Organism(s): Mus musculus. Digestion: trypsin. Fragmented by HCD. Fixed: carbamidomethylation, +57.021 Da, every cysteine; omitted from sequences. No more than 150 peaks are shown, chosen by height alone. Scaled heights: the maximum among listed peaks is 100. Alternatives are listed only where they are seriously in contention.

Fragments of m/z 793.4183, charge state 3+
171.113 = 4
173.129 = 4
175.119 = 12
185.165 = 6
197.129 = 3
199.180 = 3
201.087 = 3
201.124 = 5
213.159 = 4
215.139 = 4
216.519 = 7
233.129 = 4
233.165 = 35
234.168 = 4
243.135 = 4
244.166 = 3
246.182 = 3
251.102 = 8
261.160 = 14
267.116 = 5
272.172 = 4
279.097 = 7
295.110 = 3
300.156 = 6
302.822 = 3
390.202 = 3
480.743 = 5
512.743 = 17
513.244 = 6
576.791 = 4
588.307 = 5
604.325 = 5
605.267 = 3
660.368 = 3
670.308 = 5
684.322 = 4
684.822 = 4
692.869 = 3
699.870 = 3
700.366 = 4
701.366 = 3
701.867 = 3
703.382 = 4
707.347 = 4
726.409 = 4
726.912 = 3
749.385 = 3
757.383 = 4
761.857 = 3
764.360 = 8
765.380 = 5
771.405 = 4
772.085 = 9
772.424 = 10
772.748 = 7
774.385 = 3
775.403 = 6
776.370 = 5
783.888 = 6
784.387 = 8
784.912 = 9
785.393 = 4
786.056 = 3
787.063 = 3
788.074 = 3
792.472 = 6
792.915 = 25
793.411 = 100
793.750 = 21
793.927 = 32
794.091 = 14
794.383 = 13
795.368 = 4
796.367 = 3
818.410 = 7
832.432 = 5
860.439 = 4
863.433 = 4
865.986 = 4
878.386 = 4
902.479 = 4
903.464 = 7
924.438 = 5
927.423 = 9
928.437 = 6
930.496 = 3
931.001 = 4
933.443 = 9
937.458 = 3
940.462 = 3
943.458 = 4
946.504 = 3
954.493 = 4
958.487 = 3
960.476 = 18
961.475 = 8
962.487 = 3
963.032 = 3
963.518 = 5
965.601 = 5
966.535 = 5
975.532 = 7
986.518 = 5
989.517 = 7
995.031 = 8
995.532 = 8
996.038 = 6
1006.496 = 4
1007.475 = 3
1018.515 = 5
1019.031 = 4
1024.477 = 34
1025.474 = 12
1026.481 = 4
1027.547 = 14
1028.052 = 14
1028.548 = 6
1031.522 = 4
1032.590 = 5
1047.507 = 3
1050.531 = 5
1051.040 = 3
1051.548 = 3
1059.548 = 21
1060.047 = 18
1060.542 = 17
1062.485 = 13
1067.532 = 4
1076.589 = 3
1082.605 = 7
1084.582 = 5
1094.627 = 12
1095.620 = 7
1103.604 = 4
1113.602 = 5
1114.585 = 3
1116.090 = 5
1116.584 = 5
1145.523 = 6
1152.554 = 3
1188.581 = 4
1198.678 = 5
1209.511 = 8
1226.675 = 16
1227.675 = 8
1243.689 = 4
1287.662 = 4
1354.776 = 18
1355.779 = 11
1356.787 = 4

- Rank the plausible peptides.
  FLEEEVRPLLKPYGNEM[+15.9949]AVK, probability 0.99

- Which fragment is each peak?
  246.182 y2
707.347 y6
764.360 y7
927.423 y8
1024.477 y9
512.743 y9^2
576.791 y10^2
865.986 y15^2
930.496 y16^2
995.031 y17^2
1059.548 y18^2
1116.090 y19^2
261.160 b2
390.202 b3
903.464 b7
1113.602 b9
1226.675 b10
1354.776 b11
726.409 b12^2
1031.522 b17^2
700.366 y7-CH4SO
863.433 y8-CH4SO
960.476 y9-CH4SO
480.743 y9-CH4SO^2
963.032 y17-CH4SO^2
986.518 y17-NH3^2
1027.547 y18-CH4SO^2
1050.531 y18-H2O^2
233.165 a2
1198.678 a10
772.085 parent-CH4SO^3
234.168 a2 iso1
513.244 y9^2 iso1
701.366 y7-CH4SO iso1
726.912 b12^2 iso1
772.424 parent-CH4SO^3 iso1
931.001 y16^2 iso1
961.475 y9-CH4SO iso1
962.487 y9-CH4SO iso2
995.532 y17^2 iso1
996.038 y17^2 iso2
1025.474 y9 iso1
1026.481 y9 iso2
1028.052 y18-CH4SO^2 iso1
1028.548 y18-CH4SO^2 iso2
1051.040 y18-H2O^2 iso1
1051.548 y18-H2O^2 iso2
1060.047 y18^2 iso1
1060.542 y18^2 iso2
1116.584 y19^2 iso1
1227.675 b10 iso1
1355.779 b11 iso1
1356.787 b11 iso2

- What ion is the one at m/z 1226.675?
  The peak at m/z 1226.675 belongs to b10, i.e. the first 10 residues (FLEEEVRPLL), charge 1+.

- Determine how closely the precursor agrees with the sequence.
  Theory gives m/z 793.4190; the error is then -0.9 ppm.